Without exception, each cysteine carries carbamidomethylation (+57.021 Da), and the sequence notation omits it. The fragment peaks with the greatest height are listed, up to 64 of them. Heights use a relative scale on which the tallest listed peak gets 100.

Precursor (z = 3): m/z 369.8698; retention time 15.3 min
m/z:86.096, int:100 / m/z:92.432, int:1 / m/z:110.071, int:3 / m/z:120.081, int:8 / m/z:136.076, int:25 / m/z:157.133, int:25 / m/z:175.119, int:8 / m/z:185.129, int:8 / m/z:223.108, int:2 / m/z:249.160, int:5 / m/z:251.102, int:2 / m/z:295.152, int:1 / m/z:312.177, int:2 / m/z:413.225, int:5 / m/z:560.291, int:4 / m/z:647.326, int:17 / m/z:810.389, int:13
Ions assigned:
immonium L/I: 86.10
immonium H: 110.07
immonium F: 120.08
immonium Y: 136.08
a(2): 157.13
y(1): 175.12
b(2): 185.13
internal YS-28: 223.11
internal YS: 251.10
y(2)-17: 295.15
y(2): 312.18
y(3): 413.23
y(4): 560.29
y(5): 647.33
y(6): 810.39
Best candidate: IAIYSFTHR
Certainty: 99%
Molecular formula: C52H78N14O13; Theoretical neutral mass: 1106.5873 Da; Precursor error: +0.3 ppm; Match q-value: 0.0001; Measured neutral mass: 1106.588 Da

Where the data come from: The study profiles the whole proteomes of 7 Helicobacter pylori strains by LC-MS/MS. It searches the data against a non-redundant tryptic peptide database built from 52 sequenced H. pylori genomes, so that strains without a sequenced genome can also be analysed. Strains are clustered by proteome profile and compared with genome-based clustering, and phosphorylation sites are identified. Conditions of this sample: organism: Helicobacter pylori. Digestion: trypsin.